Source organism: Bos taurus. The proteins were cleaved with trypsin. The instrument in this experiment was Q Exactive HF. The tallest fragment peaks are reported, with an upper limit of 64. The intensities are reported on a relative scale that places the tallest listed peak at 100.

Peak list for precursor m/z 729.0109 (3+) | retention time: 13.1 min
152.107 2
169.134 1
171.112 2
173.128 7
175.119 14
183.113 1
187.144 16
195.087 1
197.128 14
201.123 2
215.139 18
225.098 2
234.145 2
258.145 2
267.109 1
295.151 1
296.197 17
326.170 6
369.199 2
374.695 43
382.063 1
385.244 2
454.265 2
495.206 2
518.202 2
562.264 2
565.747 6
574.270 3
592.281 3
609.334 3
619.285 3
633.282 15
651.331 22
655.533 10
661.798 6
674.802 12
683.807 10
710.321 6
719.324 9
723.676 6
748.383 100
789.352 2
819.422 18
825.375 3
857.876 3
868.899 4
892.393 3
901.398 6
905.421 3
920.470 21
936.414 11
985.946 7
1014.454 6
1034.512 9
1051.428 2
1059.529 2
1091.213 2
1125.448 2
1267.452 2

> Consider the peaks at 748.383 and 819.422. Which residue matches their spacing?
Gap 71.039: alanine (A), residue mass 71.037.

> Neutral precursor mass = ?
From (m/z − 1.00728) × 3 we get 2184.011 Da.

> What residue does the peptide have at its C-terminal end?
It is arginine (R).

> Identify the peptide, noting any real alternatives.
LTVASHEEM(ox)HNTAPPGQGHR - very high, 99%

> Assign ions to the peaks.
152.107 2 ?
169.134 1 ?
171.112 2 int. VA
173.128 7 int. TV-CO
175.119 14 y1
183.113 1 int. TV-H2O
187.144 16 a2
195.087 1 int. GH
197.128 14 b2-H2O
201.123 2 int. TV
215.139 18 b2
225.098 2 int. SH
234.145 2 ?
258.145 2 int. VAS
267.109 1 int. HE
295.151 1 y2-NH3
296.197 17 b3-H2O
326.170 6 y6++
369.199 2 y3
374.695 43 y7++
382.063 1 ?
385.244 2 b4
454.265 2 b5-H2O
495.206 2 ?
518.202 2 ?
562.264 2 ?
565.747 6 ?
574.270 3 int. PPGQGH
592.281 3 ?
609.334 3 b6
619.285 3 ?
633.282 15 b11++
651.331 22 y6
655.533 10 ?
661.798 6 ?
674.802 12 b12-H2O++
683.807 10 b12++
710.321 6 b13-H2O++
719.324 9 b13++
723.676 6 ?
748.383 100 y7
789.352 2 ?
819.422 18 y8
825.375 3 ?
857.876 3 ?
868.899 4 ?
892.393 3 ?
901.398 6 ?
905.421 3 ?
920.470 21 y9
936.414 11 y17++
985.946 7 y18++
1014.454 6 b9
1034.512 9 y10
1051.428 2 ?
1059.529 2 ?
1091.213 2 ?
1125.448 2 ?
1267.452 2 ?

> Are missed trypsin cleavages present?
No site was missed.

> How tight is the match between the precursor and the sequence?
Against the calculated m/z of 729.0116, the error is -1.0 ppm.